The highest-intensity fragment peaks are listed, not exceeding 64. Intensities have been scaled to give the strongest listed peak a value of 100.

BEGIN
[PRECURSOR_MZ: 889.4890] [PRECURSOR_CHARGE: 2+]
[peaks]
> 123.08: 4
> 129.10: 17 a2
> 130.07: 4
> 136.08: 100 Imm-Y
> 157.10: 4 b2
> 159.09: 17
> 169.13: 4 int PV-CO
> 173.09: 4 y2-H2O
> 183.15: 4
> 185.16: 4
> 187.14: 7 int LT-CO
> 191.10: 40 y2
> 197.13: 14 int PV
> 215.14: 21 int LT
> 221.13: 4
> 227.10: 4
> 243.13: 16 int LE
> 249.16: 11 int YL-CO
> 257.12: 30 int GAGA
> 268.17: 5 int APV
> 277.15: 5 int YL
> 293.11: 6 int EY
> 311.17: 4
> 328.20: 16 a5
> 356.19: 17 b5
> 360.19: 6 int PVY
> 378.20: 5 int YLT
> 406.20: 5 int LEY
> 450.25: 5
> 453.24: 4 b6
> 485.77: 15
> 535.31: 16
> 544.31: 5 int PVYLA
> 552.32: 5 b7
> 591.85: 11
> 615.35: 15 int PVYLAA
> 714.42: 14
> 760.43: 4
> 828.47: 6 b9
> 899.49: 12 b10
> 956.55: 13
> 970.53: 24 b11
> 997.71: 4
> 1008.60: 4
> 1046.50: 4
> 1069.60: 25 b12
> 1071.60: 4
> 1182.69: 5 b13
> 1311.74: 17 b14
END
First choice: VGAGAPVYLAAVLEYLTA
Est. probability: 0.99
Runners-up: none
Elemental formula: C84H132N18O24; Precursor error: -1.5 ppm; Intensity explained: 76%; Cleavages seen: 11 of 17; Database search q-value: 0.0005; Neutral mass: 1776.963 Da; Order not fixed by the main ion series: V1-G2, A3-A5, Y8-L9, Y15-L16, T17-A18

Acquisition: The sample originates from Mus musculus. The sample was digested using trypsin. The mass spectrometer was Q Exactive.